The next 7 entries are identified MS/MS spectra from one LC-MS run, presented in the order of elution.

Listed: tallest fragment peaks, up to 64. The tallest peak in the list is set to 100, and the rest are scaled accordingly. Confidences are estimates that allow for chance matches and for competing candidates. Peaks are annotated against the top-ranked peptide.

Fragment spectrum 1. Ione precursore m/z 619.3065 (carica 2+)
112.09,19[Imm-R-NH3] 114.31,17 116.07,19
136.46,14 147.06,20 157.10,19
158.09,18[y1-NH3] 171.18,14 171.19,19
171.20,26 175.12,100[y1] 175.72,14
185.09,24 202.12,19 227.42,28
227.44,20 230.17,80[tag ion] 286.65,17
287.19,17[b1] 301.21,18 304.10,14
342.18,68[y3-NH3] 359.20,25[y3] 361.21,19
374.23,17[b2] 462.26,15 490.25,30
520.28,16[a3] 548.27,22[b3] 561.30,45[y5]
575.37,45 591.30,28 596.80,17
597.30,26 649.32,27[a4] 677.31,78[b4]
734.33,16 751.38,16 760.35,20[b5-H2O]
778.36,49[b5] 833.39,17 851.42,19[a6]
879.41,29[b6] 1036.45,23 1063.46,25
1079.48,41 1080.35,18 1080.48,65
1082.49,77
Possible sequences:
1) [+229.1629]-GSC[+71.0371]ETTPSR [90%]

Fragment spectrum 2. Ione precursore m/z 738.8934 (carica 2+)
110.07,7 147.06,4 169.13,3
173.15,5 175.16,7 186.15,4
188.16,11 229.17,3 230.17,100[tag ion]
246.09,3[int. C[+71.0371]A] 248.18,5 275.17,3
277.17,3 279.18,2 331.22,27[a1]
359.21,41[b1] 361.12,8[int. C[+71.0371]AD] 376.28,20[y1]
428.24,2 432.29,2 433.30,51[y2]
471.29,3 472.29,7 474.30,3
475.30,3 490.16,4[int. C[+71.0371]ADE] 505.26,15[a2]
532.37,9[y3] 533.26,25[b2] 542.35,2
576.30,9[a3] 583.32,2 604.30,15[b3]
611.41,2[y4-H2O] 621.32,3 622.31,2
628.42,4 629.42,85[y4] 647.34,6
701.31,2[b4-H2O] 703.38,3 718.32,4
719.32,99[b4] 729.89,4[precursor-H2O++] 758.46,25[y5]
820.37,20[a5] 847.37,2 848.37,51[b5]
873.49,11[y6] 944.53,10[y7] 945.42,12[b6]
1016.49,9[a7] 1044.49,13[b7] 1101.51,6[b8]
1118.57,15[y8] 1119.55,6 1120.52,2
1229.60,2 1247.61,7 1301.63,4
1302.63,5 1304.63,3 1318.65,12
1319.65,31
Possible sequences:
1) [+229.1629]-EC[+71.0371]ADEPVGK[+229.1629] [90%]

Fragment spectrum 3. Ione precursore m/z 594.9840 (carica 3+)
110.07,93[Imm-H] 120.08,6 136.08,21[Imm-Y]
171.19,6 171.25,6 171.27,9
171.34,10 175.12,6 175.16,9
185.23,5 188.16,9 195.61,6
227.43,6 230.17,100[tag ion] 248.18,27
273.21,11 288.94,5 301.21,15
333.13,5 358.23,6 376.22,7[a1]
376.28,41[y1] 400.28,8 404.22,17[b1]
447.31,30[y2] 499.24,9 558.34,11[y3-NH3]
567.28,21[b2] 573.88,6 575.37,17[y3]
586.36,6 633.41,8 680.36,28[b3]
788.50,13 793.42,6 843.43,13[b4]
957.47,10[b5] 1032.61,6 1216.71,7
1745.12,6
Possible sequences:
1) [+229.1629]-C[+71.0371]YLYNNHQAK[+229.1629] [90%]

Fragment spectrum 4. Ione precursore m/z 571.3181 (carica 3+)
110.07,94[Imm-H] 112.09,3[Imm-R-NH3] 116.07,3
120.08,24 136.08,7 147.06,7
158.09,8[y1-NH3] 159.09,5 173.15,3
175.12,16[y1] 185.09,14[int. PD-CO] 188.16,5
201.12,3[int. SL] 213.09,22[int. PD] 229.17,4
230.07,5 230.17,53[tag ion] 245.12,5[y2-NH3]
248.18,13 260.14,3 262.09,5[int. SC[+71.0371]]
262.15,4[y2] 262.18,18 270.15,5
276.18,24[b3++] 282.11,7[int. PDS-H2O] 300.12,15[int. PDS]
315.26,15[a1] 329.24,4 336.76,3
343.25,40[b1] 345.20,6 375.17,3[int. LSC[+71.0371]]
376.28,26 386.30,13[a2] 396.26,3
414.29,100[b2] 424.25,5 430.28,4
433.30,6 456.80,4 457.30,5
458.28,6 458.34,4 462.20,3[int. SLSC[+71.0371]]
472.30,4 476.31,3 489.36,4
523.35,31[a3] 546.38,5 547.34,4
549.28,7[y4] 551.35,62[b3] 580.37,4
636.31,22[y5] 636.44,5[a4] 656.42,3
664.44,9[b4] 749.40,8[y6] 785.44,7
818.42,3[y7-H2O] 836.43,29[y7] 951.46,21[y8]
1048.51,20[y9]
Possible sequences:
1) [+229.1629]-LAHLPDSLSC[+71.0371]LSR [90%]

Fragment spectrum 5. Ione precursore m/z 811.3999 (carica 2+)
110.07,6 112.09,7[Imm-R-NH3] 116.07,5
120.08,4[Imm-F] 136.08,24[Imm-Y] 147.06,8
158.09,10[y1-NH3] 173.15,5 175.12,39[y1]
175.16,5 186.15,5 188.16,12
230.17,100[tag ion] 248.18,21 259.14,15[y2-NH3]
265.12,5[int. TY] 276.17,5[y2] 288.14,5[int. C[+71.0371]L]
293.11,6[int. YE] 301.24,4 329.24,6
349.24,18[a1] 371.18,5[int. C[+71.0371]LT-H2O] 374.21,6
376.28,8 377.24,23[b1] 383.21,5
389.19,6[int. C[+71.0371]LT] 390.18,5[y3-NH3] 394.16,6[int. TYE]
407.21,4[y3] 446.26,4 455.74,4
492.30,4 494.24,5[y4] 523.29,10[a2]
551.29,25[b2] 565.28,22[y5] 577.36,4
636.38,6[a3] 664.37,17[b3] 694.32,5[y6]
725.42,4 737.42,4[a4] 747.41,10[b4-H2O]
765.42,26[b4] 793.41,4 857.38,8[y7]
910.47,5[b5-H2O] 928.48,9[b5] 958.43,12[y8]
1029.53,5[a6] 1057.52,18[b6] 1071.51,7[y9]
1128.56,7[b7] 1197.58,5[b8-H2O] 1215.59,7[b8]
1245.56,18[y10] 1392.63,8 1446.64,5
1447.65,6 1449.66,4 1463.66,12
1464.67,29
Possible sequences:
1) [+229.1629]-FC[+71.0371]LTYEASMTR [90%]

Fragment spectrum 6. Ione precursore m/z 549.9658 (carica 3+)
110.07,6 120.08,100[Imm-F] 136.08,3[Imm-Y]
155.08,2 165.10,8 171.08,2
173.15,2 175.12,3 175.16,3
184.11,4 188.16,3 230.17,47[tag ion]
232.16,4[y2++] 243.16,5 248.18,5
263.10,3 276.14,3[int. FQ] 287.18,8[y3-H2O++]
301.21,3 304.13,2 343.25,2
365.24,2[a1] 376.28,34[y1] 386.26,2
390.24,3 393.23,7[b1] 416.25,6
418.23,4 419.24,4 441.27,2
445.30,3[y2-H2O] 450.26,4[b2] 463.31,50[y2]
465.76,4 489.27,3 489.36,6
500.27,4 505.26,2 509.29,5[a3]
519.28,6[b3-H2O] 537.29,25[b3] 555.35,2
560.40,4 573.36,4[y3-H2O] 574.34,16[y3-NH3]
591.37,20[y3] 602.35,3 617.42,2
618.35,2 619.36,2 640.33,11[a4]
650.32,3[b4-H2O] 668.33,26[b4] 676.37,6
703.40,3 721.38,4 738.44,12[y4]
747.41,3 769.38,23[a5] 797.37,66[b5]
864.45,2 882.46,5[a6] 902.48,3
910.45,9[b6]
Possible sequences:
1) (+229.16)-YGSMEIFQSK(+229.16) [99%]
Intensity explained: 79% | Cleavages seen: 9 of 9

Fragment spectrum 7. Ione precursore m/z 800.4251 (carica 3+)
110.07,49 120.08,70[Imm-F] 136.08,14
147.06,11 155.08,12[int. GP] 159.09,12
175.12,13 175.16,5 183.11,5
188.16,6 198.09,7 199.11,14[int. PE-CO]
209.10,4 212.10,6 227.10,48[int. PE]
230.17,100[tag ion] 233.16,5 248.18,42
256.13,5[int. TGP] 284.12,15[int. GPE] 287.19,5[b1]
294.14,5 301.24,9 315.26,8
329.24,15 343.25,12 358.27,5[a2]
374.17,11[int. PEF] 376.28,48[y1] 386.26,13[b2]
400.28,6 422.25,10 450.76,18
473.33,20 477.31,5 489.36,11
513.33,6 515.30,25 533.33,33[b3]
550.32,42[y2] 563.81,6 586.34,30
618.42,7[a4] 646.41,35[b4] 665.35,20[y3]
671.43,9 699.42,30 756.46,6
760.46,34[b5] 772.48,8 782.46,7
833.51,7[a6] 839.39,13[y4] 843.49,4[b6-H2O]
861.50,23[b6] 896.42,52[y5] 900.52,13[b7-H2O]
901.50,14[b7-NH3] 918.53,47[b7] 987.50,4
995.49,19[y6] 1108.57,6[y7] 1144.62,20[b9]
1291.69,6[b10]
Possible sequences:
1) [+229.1629]-GVFINTGPEFLVGC[+71.0371]DC[+71.0371]K[+229.1629] [90%]

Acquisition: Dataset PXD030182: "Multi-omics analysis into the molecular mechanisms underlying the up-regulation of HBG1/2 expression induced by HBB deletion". Species: Homo sapiens. Conditions of this sample: strain: HUDEP2; material: cells; mixed conditions: wild type and HBB knockout. Enzyme used for proteolysis: trypsin. The instrument in this experiment was LTQ Orbitrap; ions were fragmented by HCD.